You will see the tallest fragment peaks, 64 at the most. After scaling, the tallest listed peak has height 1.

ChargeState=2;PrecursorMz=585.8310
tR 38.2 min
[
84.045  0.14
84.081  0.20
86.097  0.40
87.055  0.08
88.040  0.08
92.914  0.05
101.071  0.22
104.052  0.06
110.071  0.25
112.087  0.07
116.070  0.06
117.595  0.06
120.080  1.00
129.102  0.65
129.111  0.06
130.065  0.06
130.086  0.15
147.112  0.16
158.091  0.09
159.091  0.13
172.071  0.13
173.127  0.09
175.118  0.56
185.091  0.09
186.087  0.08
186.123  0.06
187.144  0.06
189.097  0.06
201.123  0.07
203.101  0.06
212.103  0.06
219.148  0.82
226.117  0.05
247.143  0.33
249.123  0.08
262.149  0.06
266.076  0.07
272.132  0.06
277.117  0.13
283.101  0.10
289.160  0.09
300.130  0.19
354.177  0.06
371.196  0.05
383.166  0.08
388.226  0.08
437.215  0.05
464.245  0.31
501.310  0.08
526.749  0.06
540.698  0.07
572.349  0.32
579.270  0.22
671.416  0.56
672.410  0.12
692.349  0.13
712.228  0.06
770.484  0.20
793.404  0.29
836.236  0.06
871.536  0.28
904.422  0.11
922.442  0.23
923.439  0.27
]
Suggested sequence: NGQTVVALVNR (confidence 99%)
Modifications: none | Elemental formula: C49H87N17O16 | Calculated mass: 1169.6517 Da | Precursor mass error: -3.6 ppm | Bond coverage: 9 of 10 | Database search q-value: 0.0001 | Protein match: LexA repressor (lexA, A0A0K2GBJ9) | Location: 122-132 | Observed mass: 1169.647 Da | Residues whose order the peaks leave open: N1-G2
Peak assignments:
175.118,y1
289.160,y2
388.226,y3
501.310,y4
572.349,y5
671.416,y6
770.484,y7
871.536,y8
172.071,b2
300.130,b3
158.091,y1-NH3
283.101,b3-NH3
383.166,b4-H2O
87.055,a1
272.132,a3
84.045,immonium Q-NH3
86.097,immonium L/I
101.071,immonium Q
112.087,immonium R-NH3
Likely co-fragmented peptide: VFETLDTTSR, 2+, precursor 584.79. Ions: b2 247.143, y2 262.149, y4 464.245, y5 579.270, y6 692.349, y7 793.404, y8 922.442

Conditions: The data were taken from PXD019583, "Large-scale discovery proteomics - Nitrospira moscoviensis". The material is from Nitrospira moscoviensis. The sample: run type: fraction series; strain: M-1; genome: NZ_CP011801.1; material: cells; medium: NOB mineral salts medium with nitrite; setting: membrane bioreactor, steady state; extract: soluble protein fraction, high pH reversed-phase fractionated; fraction: high pH fraction 4. Peptides were produced with trypsin as the protease. Spectra were acquired on Q Exactive.